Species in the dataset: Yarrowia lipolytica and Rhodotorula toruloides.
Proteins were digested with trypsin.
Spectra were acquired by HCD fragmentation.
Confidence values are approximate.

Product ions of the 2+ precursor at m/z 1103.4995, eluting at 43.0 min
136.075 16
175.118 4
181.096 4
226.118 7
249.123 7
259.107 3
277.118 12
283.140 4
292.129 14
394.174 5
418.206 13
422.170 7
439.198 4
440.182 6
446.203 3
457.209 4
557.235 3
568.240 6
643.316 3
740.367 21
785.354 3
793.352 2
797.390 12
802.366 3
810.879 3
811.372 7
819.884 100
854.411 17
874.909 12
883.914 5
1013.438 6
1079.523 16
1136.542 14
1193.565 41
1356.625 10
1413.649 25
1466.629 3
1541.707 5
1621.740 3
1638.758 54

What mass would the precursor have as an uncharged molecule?
Take the m/z, subtract 1.00728, multiply what remains by 2, and you get 2204.984 Da.

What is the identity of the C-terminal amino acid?
It is arginine (R).

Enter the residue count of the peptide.
21 residues.

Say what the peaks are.
| m/z | ion |
|---|---|
| 819.884 | y17²⁺ |
| 1638.758 | y17 |
| 1193.565 | y13 |
| 1413.649 | y15 |
| 740.367 | y7 |
| 854.411 | y9 |
| 136.075 | Imm-Y |
| 1079.523 | y11 |
| 1136.542 | y12 |
| 292.129 | internal YQ |
| 418.206 | y4 |
| 874.909 | y18-H2O²⁺ |
| 797.390 | y8 |
| 277.118 | b2 |
| 1356.625 | y14 |
| 249.123 | a2 |
| 422.170 | b3-H2O |
| 226.118 | internal QP |
| 811.372 | y17-NH3²⁺ |
| 440.182 | b3 |
| 1013.438 | b8 |
| 568.240 | b4 |
| 883.914 | y18²⁺ |
| 1541.707 | y16 |
| 439.198 | internal FYQ |
| 283.140 | internal PQG |
| 175.118 | y1 |
| 643.316 | y6 |
| 446.203 | internal PQGY |
| 1466.629 | b14 |
| 810.879 | y17-H2O²⁺ |
| 259.107 | b2-H2O |
| 1621.740 | y17-NH3 |
| 793.352 | b6 |

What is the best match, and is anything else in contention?
EFYQPQGYGGPQGGPPQGGER
Confidence in the match: secure, 99%
Runners-up: none found

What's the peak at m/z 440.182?
That peak, m/z 440.182, is b3: the first 3 residues (EFY), charge 1+.

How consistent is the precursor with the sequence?
Calc. m/z 1103.5010, error -1.4 ppm.

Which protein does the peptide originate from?
Cysteine-rich transmembrane CYSTM domain-containing protein (Rt10032_c22g6607, A0A511KQE8, Rhodotorula toruloides), residues 5 to 25; number of other genes with the same peptide: 1.